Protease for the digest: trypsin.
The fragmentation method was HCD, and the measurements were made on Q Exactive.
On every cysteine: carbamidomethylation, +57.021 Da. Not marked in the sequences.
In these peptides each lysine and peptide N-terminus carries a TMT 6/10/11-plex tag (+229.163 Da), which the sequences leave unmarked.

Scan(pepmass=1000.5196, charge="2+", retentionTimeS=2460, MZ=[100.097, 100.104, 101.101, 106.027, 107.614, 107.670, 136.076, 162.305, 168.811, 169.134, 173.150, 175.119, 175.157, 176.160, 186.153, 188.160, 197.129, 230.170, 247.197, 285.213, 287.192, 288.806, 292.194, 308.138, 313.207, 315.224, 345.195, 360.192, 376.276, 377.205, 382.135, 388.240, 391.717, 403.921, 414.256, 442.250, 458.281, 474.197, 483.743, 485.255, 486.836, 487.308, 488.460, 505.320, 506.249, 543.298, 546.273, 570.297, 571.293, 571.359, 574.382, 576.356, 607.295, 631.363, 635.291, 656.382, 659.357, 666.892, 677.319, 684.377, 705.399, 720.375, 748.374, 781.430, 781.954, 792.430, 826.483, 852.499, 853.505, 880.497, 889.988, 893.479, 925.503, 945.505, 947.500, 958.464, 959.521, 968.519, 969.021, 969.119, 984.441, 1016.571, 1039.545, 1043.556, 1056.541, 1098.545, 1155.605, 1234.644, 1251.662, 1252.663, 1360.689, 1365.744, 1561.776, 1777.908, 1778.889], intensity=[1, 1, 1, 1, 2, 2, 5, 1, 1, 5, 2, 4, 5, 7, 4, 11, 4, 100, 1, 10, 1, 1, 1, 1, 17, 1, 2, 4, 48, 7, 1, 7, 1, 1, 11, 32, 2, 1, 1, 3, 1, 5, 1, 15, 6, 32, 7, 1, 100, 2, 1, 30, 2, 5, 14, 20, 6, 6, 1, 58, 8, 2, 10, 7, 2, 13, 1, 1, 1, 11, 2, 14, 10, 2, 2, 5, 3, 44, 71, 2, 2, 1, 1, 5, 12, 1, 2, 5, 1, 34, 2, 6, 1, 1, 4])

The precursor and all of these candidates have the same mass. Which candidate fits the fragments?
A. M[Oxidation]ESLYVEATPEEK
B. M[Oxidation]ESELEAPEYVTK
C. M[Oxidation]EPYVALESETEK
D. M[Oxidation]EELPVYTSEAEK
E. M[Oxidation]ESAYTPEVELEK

It is D, M[Oxidation]EELPVYTSEAEK. Ion matches (b and y): 4 for A, 3 for B, 4 for C, 14 for D and 4 for E.

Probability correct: 99%
Interpreted peaks:
ion	m/z
y1 +K	376.276
y2 +E	505.320
y3 +A	576.356
y4 +E	705.399
y5 +S	792.430
y6 +T	893.479
y7 +Y	1056.541
y8 +V	1155.605
y9 +P	1252.663
y10 +L	1365.744
b1 +M[Oxidation]	377.205
b2 +E	506.249
b3 +E	635.291
b4 +L	748.374
y2-H2O	487.308
y9-H2O	1234.644
b2-CH4SO	442.250
b3-CH4SO	571.293
b4-CH4SO	684.377
b5-CH4SO	781.430
b6-CH4SO	880.497
b7-CH4SO	1043.556
b10-CH4SO	1360.689
a3	607.295
a4	720.375
parent-CH4SO++	968.519
internal PVY	360.192
internal PVYTSE	677.319
imm(Y)	136.076
cleaved tag	230.170
parent-CH4SO++ isotope	969.021